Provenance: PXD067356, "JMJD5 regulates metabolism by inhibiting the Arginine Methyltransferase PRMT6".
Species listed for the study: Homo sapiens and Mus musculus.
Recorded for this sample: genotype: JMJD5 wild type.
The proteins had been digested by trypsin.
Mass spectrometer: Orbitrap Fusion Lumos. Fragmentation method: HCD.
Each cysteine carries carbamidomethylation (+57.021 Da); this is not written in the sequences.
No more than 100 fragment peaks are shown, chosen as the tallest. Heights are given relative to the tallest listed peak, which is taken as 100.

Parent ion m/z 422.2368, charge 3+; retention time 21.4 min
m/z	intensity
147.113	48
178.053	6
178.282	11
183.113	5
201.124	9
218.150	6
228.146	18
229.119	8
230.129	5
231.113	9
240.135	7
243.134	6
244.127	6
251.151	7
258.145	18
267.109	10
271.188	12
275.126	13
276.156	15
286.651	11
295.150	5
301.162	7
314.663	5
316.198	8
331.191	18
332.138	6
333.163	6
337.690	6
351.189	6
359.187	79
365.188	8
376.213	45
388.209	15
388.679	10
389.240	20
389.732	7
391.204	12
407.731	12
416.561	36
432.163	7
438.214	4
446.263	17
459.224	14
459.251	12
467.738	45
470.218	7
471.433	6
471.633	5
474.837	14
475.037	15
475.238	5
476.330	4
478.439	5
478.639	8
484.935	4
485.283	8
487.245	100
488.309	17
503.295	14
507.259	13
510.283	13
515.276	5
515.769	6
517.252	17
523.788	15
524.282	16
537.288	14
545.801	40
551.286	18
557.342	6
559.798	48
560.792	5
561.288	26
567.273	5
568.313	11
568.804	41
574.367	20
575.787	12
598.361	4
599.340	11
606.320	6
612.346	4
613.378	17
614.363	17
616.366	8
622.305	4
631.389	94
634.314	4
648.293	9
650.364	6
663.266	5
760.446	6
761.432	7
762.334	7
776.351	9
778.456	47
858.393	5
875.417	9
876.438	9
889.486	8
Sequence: RAMQFGSRIAK
Confidence in the match: firm, 99%
Modifications: none | Formula: C54H93N19O14S | Calculated mass: 1263.6870 Da | Precursor mass error: +1.2 ppm | Share of listed intensity explained: 54% | Cleavages seen: 8 of 10 | Protein: Asparagine synthetase domain-containing protein 1 (ASNSD1, Q9NWL6) | Organism: Homo sapiens | Observed mass: 1263.689 Da
Peaks accounted for: {"b4": 487.245, "y6": 631.389, "b3": 359.187, "y1": 147.113, "b10++": 559.798, "y7": 778.456, "b8++": 467.738, "y10-H2O++": 545.801, "precursor-NH3+++": 416.561, "y5": 574.367, "b2": 228.146, "b10-NH3++": 551.286, "a3": 331.191, "y6-H2O": 613.378, "y6-NH3": 614.363, "b9++": 524.282, "b8-NH3++": 459.224, "y9-H2O++": 510.283, "a4": 459.251, "y2-NH3": 201.124, "y6++": 316.198, "y8-NH3": 889.486, "y7-NH3": 761.432, "y7++": 389.732, "b4-NH3": 470.218, "internal GSR": 301.162, "b9-NH3++": 515.769, "y2": 218.150, "y7-H2O": 760.446, "a5": 606.320, "b4++": 244.127, "y5-NH3": 557.342, "b9-H2O++": 515.276, "b5": 634.314}
Likely interfering peptide: IHHEMQVLEK [z=3] - b2 251.151, y2 276.156, b3 388.209, y3 389.240, y4 488.309, b4 517.252, y5 616.366, b5 648.293, b6 776.351, b7 875.417